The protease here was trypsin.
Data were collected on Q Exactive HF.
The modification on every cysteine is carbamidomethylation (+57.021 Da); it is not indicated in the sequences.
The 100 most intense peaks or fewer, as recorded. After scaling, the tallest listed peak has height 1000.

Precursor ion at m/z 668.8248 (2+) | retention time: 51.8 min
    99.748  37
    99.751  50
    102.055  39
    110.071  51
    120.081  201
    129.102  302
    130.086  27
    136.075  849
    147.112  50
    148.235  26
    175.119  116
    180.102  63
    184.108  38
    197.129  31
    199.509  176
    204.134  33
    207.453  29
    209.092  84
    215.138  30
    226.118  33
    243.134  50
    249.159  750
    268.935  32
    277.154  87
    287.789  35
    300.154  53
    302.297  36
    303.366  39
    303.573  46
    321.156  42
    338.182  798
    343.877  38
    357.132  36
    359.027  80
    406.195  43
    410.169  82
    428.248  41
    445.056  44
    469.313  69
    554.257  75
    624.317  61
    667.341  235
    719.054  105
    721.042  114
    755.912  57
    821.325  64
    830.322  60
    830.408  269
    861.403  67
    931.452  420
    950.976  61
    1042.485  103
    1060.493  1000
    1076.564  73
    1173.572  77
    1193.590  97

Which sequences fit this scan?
{"YIETYITDYR": "very high, 99%"}

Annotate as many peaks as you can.
102.06: E immonium
136.08: Y immonium
175.12: y1+
197.13: int(IT-H2O)
215.14: int(IT)
243.13: int(IE)
249.16: a2+
277.15: b2+
321.16: y2-NH3+
338.18: y2+
406.20: b3+
554.26: y4+
830.41: y6+
931.45: y7+
1042.49: y8-H2O+
1060.49: y8+
1173.57: y9+

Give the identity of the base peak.
Ion: y8+. m/z: 1060.493. Corresponds to the last 8 residues (ETYITDYR), charge 1+.

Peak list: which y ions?
y1, y2, y4, y6, y7, y8 and y9.

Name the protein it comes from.
Putative ribose-phosphate pyrophosphokinase 1,2 (G4VHZ6), residues 179 to 188.

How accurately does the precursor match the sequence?
We calculate m/z 668.8246, so the error is +0.3 ppm.